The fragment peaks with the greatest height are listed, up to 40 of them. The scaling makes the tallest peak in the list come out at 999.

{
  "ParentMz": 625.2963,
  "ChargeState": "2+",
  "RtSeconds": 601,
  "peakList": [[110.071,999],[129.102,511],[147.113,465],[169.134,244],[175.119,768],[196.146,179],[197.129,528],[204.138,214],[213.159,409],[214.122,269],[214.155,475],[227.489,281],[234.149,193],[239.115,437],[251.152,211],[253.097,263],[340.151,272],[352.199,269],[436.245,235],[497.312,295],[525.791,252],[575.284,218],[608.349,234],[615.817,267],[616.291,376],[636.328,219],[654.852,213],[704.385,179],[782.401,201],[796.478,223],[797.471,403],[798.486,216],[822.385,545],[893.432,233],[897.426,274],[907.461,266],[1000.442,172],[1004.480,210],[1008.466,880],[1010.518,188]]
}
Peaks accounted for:
147.11 y1 +K
234.15 y2 +S
436.25 y4 +TT
636.33 y6 +EA
822.39 y8 +GE
893.43 y9 +A
1008.47 y10 +D
129.10 y1-H2O
340.15 b3-NH3
214.16 a2
616.29 prec-H2O^2+
Possible identities:
1. QLDAGEEATTSK [0.99]
Calculated mass: 1248.5834 Da | Share of listed intensity explained: 33% | Backbone bonds with an ion: 7 of 11 | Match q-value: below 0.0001 | Protein: procollagen-proline 4-dioxygenase (P4HA2, F1MJQ4) | Residues: 206-217 | Species: Bos taurus | Observed mass: 1248.578 Da | Residues the ladder does not order: Q1-L2, G5-E6, E7-A8

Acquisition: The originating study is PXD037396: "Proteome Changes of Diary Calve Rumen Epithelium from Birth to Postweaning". Taxonomy: Bos taurus. Sample details: strain: Holstein; material: rumen epithelium. Proteolysis was carried out with trypsin. Recorded with HCD fragmentation (instrument: Q Exactive HF).